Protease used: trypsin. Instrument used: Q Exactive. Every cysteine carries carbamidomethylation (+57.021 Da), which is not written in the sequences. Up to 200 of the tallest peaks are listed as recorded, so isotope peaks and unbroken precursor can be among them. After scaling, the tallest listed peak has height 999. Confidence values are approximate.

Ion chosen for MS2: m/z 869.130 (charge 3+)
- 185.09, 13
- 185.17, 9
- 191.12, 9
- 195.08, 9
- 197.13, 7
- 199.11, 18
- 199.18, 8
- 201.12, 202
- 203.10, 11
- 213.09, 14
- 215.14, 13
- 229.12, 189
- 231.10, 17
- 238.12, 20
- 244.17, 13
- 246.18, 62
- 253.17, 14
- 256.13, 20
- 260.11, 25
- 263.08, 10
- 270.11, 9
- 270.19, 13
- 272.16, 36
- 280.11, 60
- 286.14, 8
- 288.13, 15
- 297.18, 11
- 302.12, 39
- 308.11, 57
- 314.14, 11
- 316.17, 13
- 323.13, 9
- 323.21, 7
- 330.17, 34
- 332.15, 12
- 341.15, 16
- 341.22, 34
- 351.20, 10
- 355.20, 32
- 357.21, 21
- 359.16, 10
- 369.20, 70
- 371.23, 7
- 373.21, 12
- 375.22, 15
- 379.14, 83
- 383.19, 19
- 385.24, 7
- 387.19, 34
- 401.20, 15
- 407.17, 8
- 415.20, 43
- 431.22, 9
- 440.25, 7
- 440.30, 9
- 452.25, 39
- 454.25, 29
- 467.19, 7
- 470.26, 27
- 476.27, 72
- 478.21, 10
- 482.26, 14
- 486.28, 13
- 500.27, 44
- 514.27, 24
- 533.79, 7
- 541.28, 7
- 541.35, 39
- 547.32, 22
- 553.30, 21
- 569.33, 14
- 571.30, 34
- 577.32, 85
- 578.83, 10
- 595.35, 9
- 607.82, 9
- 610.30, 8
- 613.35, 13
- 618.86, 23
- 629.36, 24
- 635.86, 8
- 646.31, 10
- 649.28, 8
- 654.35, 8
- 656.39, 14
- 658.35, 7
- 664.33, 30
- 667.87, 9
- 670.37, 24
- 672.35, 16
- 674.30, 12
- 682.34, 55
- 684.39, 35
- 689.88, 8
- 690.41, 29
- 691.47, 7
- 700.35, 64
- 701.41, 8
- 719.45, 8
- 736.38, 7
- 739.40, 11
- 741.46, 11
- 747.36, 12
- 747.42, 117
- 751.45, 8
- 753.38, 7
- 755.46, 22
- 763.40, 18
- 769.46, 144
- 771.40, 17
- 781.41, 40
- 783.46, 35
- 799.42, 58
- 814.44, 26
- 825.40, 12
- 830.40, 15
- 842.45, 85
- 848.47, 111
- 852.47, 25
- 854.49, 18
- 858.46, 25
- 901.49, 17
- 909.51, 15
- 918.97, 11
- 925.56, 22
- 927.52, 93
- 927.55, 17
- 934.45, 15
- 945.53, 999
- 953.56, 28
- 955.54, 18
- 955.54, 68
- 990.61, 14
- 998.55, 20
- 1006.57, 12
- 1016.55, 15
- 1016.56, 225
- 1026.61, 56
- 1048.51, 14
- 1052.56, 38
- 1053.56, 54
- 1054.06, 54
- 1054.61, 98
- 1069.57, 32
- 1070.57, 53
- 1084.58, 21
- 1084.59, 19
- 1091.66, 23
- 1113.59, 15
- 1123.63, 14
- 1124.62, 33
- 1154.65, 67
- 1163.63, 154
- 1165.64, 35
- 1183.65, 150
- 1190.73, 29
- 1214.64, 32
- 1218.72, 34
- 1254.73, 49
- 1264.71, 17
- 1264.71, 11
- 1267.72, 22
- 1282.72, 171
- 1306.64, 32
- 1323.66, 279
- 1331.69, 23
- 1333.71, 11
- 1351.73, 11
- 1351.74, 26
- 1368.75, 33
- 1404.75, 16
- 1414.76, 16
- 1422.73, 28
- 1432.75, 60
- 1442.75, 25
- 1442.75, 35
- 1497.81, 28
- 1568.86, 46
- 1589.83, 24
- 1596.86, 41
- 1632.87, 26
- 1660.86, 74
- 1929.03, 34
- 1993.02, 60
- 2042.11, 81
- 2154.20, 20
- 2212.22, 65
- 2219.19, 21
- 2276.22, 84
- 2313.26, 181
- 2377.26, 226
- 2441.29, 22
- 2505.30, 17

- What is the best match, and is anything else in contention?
  VETGIIRPGM[+15.9949]LVCFAPTGLTTEVK
Confidence in the match: very likely
Other contenders: VETGIIRP[+15.9949]GMLVCFAPTGLTTEVK, long shot
These differ only in where the modification sits.

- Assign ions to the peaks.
  185.09 → int TT-18
197.13 → int LT-18
199.11 → int PT
201.12 → a2
203.10 → int TT
213.09 → int ET-18
215.14 → int LT
229.12 → b2
231.10 → int ET
238.12 → int PTG-18
246.18 → y2
256.13 → int PTG
260.11 → int VC
270.19 → int IR
272.16 → int TGI
280.11 → int CF-28
302.12 → int PGM[+15.9949]
308.11 → int CF
314.14 → int TTE-18
316.17 → int FAP
330.17 → b3
332.15 → int TTE
357.21 → y3-18
373.21 → int TGLT
375.22 → y3
379.14 → int CFA
385.24 → int TGII
387.19 → b4
401.20 → int ETGI
407.17 → int VCF
415.20 → int PGM[+15.9949]L
431.22 → int TTEV
440.30 → int GIIR
470.26 → int PTGLT
476.27 → y4
478.21 → int VCFA
482.26 → b5-18
500.27 → b5
514.27 → int PGM[+15.9949]LV
571.30 → int PTGLTT
577.32 → y5
595.35 → b6-18
613.35 → b6
674.30 → int PGM[+15.9949]LVC
690.41 → y6
741.46 → a7
747.42 → y7
751.45 → b7-18
769.46 → b7
848.47 → y8
918.97 → y17^2+
927.52 → y9-18
945.53 → y9
998.55 → y10-18
1006.57 → b10-64
1016.56 → y10
1052.56 → b10-18
1053.56 → y19^2+
1054.06 → y19^2+ M+1
1070.57 → b10
1163.63 → y11
1165.64 → b11-18
1183.65 → b11
1218.72 → b12-64
1264.71 → b12-18
1282.72 → b12
1306.64 → y12-17
1323.66 → y12
1414.76 → a13
1422.73 → y13
1442.75 → b13
1589.83 → b14
1596.86 → b15-64
1632.87 → a15
1660.86 → b15
1929.03 → y18-64
1993.02 → y18
2042.11 → y19-64
2212.22 → y21-64
2219.19 → y20
2276.22 → y21
2313.26 → y22-64
2377.26 → y22

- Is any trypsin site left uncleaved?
  No missed sites.